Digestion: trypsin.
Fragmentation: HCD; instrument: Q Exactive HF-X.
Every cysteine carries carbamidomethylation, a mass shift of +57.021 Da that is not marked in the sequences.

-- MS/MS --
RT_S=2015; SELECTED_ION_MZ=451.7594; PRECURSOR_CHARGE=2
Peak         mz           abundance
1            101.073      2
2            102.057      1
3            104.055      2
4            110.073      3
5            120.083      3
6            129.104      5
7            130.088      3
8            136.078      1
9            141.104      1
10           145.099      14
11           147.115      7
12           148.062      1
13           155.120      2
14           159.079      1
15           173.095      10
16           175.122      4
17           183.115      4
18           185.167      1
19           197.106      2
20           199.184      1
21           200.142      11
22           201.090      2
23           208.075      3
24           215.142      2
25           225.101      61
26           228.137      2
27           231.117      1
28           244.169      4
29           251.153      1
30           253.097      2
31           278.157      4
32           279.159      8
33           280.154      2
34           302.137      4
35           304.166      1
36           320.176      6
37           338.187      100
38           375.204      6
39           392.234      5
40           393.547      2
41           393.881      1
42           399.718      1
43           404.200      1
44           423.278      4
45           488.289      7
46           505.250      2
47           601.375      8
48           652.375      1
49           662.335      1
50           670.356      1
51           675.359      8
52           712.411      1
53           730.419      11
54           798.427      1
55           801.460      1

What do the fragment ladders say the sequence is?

A precursor at m/z 451.7594 with charge 2+ means a neutral mass of 901.504 Da.

y series, C-terminal residue first, counted from water plus a proton (19.018):
y1 175.122: +156.104 = R
y2 304.166: +129.044 = E
y3 375.204: +71.038 = A
y4 488.289: +113.085 = L/I
y5 601.375: +113.086 = L/I
y6 730.419: +129.044 = E
y7 801.460: +71.041 = A
Step from the final y ion to the whole peptide (MH+): 101.05 = T

b series, N-terminal end first, starting from the mass of a proton (1.007):
b2 173.095: +172.088 = maybe A + T; order not shown
b3 302.137: +129.042 = E

Peptide match TAELIAER; calc. mass 901.487 Da. The masses do not tell L from I, so that choice is not read from the ladders.

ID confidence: confident
Matched peaks:
| m/z | ion |
|---|---|
| 102.06 | imm. E |
| 145.10 | a2 |
| 173.10 | b2 |
| 175.12 | y1 |
| 302.14 | b3 |
| 304.17 | y2 |
| 375.20 | y3 |
| 488.29 | y4 |
| 601.38 | y5 |
| 712.41 | y6-H2O |
| 730.42 | y6 |
| 801.46 | y7 |